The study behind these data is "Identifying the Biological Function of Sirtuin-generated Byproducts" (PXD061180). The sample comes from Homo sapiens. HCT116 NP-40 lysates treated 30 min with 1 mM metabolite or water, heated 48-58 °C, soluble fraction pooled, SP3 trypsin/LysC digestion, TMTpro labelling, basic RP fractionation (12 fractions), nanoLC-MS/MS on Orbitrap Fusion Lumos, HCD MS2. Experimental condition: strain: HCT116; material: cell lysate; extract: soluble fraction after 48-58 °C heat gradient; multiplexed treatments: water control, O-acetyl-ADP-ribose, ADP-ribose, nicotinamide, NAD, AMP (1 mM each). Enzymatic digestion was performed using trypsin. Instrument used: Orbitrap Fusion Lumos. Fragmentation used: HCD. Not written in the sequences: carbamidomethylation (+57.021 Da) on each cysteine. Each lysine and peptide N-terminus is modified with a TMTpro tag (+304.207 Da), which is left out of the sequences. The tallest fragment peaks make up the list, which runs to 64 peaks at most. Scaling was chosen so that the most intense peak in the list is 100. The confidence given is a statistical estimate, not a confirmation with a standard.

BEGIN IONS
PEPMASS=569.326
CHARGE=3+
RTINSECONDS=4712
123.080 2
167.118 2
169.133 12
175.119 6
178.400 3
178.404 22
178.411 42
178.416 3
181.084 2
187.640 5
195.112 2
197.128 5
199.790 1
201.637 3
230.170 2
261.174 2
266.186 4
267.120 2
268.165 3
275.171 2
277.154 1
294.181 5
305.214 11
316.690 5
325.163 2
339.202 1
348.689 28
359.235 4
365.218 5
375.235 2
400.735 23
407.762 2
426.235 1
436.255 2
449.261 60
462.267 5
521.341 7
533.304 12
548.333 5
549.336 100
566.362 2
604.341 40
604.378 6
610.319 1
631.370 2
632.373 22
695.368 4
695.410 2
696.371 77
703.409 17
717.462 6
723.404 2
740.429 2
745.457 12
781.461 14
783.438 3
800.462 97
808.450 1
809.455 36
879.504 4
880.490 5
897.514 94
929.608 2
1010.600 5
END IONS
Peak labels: {"175.119": "y1 +R", "375.235": "y3 +SL", "462.267": "y4 +S", "533.304": "y5 +A", "604.341": "y6 +A", "703.409": "y7 +V", "800.462": "y8 +P", "400.735": "y8++", "897.514": "y9 +P", "449.261": "y9++", "1010.600": "y10 +L", "549.336": "b2 +PF", "696.371": "b3 +M[Oxidation]", "809.455": "b4 +L", "783.438": "y8-NH3", "879.504": "y9-H2O", "880.490": "y9-NH3", "632.373": "b3-CH4SO", "745.457": "b4-CH4SO", "521.341": "a2", "781.461": "a4", "167.118": "int PP-CO", "169.133": "int PV-CO", "195.112": "int PP", "197.128": "int PV", "268.165": "int PVA", "294.181": "int PPV", "339.202": "int PVAA", "365.218": "int PPVA", "426.235": "int PVAAS", "436.255": "int PPVAA", "305.214": "tag ion"}
Matches:
  PFM[Oxidation]LPPVAASSLR 0.99
Molecular formula: C72[13C]7H129N17[15N]2O20S; Explained intensity: 80%; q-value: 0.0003; Protein: Kit ligand (KITLG, P21583); Residues: 182-194; Protein's organism: Homo sapiens; Residues whose order the peaks leave open: P1-F2, S11-L12